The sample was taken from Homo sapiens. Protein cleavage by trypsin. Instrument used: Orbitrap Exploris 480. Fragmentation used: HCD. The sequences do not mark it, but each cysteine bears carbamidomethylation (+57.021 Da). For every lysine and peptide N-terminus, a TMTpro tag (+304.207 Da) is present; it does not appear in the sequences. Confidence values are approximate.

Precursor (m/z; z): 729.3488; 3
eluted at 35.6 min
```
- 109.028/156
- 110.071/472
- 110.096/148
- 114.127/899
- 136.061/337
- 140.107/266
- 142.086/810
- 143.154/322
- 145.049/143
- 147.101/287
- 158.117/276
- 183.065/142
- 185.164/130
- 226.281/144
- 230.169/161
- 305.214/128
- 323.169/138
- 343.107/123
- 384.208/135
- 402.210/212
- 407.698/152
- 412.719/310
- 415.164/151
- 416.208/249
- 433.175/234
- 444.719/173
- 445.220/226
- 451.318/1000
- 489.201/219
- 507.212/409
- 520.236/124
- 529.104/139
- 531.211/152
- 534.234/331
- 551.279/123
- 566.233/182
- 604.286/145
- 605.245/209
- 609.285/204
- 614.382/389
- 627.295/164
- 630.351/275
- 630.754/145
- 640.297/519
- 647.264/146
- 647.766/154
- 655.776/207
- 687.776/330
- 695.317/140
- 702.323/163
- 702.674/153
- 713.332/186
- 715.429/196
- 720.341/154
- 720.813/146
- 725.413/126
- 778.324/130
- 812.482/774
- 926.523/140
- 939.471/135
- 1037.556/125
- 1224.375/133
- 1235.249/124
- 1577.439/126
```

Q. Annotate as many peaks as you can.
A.
* 451.318 = y1
* 812.482 = y4
* 110.071 = imm. H
* 614.382 = y2
* 687.776 = b8++
* 630.351 = b3-CH4SO
* 416.208 = b4++
* 715.429 = y3
* 566.233 = b6++
* 444.719 = b5++
* 407.698 = b4-NH3++
* 630.754 = b7++
* 926.523 = y5
* 305.214 = intact tag
* 1037.556 = y6-H2O

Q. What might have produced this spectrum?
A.
- M(+15.99)QNHGY(+79.97)ENPTYK | 99%